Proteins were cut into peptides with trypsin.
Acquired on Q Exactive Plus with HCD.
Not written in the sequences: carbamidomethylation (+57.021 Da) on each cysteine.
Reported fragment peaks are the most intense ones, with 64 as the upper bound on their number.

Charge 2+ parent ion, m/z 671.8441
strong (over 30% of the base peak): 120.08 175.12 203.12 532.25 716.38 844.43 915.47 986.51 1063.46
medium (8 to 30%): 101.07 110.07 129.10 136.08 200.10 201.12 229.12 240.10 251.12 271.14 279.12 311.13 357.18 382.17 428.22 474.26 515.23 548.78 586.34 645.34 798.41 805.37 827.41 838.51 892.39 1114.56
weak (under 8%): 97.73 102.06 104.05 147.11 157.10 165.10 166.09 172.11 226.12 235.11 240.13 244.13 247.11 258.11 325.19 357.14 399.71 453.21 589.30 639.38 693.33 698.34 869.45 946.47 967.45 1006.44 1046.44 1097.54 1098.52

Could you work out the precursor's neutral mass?
1341.674 Da, where the mass equals 2 times (m/z − 1.00728).

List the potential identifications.
VEQAAQAIPMER (99%)

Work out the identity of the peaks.
101.07: Imm-Q
102.06: Imm-E
104.05: Imm-M
172.11: internal-QA-CO
175.12: y1
200.10: internal-QA
201.12: a2
229.12: b2
240.10: internal-EQ-H2O
258.11: internal-EQ
271.14: internal-QAA
357.18: b3
428.22: b4
515.23: y4-NH3
532.25: y4
548.78: y10-H2O++
645.34: y5
698.34: b7
716.38: y6
827.41: y7-NH3
844.43: y7
915.47: y8
986.51: y9
1097.54: y10-NH3
1114.56: y10
Apparently also in the isolation window: FMGNSSEDALDR [z=2] - b2 279.12, y4 474.26, y7 805.37, y8 892.39, y9 1006.44, y10 1063.46